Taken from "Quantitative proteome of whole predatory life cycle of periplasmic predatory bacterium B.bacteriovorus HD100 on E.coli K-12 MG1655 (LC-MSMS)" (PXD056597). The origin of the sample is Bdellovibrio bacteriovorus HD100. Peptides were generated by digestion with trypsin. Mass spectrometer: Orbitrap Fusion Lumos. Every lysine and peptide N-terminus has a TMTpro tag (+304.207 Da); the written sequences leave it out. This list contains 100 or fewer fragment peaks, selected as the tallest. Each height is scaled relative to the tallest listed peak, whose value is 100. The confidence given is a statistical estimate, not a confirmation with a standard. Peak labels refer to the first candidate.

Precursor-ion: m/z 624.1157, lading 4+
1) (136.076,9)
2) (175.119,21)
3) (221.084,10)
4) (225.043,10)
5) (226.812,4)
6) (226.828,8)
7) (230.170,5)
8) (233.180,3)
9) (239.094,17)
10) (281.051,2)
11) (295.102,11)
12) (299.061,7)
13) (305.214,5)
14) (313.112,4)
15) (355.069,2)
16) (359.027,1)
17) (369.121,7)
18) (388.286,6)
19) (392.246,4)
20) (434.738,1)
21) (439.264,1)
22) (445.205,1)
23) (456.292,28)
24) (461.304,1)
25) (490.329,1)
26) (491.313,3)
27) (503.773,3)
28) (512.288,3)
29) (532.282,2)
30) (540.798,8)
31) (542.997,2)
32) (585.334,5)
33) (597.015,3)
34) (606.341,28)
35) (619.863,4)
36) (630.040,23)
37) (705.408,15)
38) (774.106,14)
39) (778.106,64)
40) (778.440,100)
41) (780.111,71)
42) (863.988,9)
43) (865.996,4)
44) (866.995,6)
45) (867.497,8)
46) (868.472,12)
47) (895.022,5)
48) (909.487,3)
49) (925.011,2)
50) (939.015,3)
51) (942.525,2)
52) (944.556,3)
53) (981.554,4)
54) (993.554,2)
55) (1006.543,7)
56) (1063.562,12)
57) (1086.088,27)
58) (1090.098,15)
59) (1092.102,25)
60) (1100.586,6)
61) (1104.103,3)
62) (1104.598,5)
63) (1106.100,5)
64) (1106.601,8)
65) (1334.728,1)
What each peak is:
136.076: imm Y
175.119: y(1)+
305.214: tag ion
392.246: b(1)+
439.264: y(4)-NH3+
456.292: y(4)+
491.313: b(2)+
503.773: y(10)-NH3++
512.288: y(10)++
532.282: y(11)-NH3++
540.798: y(11)++
585.334: y(5)+
597.015: y(14)+++
606.341: b(3)+
619.863: precursor-NH3++++
630.040: y(15)+++
705.408: b(4)+
868.472: b(5)+
895.022: y(14)++
909.487: y(9)-NH3+
944.556: y(15)++
981.554: b(6)+
993.554: y(16)-NH3++
1006.543: y(10)-NH3+
1063.562: y(11)-NH3+
Shortlist:
1) SVDVYLKGPGAGREPAIR - 99%
Chemical formula: C99[13C]14H187N27[15N]4O31 | Calculated monoisotopic mass: 2492.4360 Da | Share of listed intensity explained: 31% | Cleavages seen: 11 of 17 | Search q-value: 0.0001 | From protein: Small ribosomal subunit protein uS11 (rpsK, Q6MJ34) | Organism: Bdellovibrio bacteriovorus | Observed mass: 2492.434 Da